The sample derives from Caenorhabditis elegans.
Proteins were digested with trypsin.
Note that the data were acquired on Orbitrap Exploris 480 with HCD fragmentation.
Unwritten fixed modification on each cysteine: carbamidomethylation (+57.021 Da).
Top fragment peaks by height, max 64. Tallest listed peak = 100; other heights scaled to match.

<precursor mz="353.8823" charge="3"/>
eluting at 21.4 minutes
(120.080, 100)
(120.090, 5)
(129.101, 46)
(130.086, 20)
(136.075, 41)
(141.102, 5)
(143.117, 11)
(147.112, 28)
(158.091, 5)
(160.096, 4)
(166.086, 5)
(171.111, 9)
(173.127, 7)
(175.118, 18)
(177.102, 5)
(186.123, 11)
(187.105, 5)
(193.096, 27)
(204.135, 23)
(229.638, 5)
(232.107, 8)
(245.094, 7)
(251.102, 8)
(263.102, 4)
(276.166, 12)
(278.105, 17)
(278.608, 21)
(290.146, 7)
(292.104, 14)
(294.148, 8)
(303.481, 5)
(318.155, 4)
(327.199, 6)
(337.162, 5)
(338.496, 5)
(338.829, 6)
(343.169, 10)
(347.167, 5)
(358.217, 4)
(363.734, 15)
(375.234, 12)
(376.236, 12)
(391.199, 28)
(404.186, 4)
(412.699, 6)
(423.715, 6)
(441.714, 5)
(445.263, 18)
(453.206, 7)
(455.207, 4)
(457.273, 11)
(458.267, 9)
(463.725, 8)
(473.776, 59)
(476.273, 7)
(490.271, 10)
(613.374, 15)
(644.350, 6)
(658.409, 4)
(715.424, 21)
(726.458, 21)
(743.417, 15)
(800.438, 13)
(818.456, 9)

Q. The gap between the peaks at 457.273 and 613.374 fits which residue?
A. The gap is 156.101, which matches arginine (R), residue mass 156.101.

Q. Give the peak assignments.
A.
* 147.112 = y1
* 204.135 = y2
* 457.273 = y5
* 613.374 = y6
* 726.458 = y7
* 363.734 = y7++
* 445.263 = y8++
* 473.776 = y9++
* 171.111 = b2
* 129.101 = y1-H2O
* 130.086 = y1-NH3
* 186.123 = y2-H2O
* 187.105 = y2-NH3
* 143.117 = a2
* 490.271 = GYIR internal
* 136.075 = imm. Y

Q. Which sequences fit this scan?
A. LGYIRPGVGK
Match confidence: high, 99%

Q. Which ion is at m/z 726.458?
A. Ion: y7. m/z: 726.458. Corresponds to the last 7 residues (IRPGVGK), charge 1+.